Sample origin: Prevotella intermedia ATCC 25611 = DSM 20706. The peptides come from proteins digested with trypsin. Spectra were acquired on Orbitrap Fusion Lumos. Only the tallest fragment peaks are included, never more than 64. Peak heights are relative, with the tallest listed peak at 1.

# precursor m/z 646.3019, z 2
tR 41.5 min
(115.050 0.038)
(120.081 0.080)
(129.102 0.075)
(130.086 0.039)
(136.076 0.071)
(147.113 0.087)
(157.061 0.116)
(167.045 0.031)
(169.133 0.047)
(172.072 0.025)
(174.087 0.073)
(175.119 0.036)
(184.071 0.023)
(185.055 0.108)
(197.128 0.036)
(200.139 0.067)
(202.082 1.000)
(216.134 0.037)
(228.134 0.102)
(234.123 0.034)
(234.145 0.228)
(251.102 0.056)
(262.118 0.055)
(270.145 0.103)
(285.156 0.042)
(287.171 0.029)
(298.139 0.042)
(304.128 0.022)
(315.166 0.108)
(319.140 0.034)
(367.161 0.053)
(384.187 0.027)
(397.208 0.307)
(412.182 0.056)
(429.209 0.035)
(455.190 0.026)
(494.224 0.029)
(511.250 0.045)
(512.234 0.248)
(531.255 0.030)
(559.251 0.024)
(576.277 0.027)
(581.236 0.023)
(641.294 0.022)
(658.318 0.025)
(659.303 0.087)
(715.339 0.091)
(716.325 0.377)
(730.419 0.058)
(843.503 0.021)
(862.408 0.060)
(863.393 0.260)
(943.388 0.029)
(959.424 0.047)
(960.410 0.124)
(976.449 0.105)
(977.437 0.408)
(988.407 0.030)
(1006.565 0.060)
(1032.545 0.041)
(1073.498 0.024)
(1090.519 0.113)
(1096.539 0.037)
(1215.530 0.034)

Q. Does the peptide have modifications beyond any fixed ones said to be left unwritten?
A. Yes, it bears deamidation on N8.

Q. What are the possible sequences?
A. SNINFGFN(deam)YSK, good, 95%

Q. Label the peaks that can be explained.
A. 120.08 imm F; 129.10 y1-18; 130.09 y1-17; 136.08 imm Y; 147.11 y1; 174.09 a2; 184.07 b2-18; 185.06 b2-17; 200.14 int(NI-28); 202.08 b2; 216.13 y2-18; 228.13 int(NI); 234.12 int(NF-28); 234.15 y2; 251.10 int(YS); 262.12 int(NF); 287.17 a3; 298.14 b3-17; 315.17 b3; 319.14 int(NFG); 397.21 y3; 412.18 b4-17; 429.21 b4; 494.22 y4-18; 512.23 y4; 559.25 b5-17; 576.28 b5; 641.29 y5-18; 659.30 y5; 716.33 y6; 863.39 y7; 959.42 y8-18; 960.41 y8-17; 977.44 y8; 1073.50 y9-17; 1090.52 y9

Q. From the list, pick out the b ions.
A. b2, b3, b4 and b5.

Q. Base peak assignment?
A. m/z 202.082, ion b2, the first 2 residues (SN), charge 1+.

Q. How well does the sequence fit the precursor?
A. The expected m/z is 646.3013, making the error +0.9 ppm.